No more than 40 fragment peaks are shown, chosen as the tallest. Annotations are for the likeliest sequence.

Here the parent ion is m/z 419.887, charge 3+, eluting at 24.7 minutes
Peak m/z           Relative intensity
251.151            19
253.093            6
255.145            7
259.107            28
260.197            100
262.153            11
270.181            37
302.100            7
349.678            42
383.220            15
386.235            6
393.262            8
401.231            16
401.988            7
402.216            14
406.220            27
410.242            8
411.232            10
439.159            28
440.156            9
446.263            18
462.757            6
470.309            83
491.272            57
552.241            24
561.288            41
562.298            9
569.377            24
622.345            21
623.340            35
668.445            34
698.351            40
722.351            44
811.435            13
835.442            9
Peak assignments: 260.197 = y2 +LK; 446.263 = y4 +AD; 561.288 = y5 +N[Deamidated]; 698.351 = y6 +H; 349.678 = y6++; 811.435 = y7 +L; 406.220 = y7++; 462.757 = y8++ +L; 491.272 = y9++ +G; 259.107 = b2-H2O; 251.151 = internal LH; 253.093 = internal HN[Deamidated]; 302.100 = internal N[Deamidated]AD; 439.159 = internal HN[Deamidated]AD
First choice: EFGLLHN[Deamidated]ADLK (prob. 99%)
Modifications: deamidation on N7
Bonds covered: 7 of 10
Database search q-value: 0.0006
Protein's organism: Myxococcus xanthus
Order taken from the database: E1-F2, A8-D9, L10-K11

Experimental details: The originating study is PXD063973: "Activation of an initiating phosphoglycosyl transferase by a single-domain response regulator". The biological source of the sample is Myxococcus xanthus DK 1622. The digesting enzyme was trypsin. Fragment spectra were generated by HCD and measured on Orbitrap Exploris 480.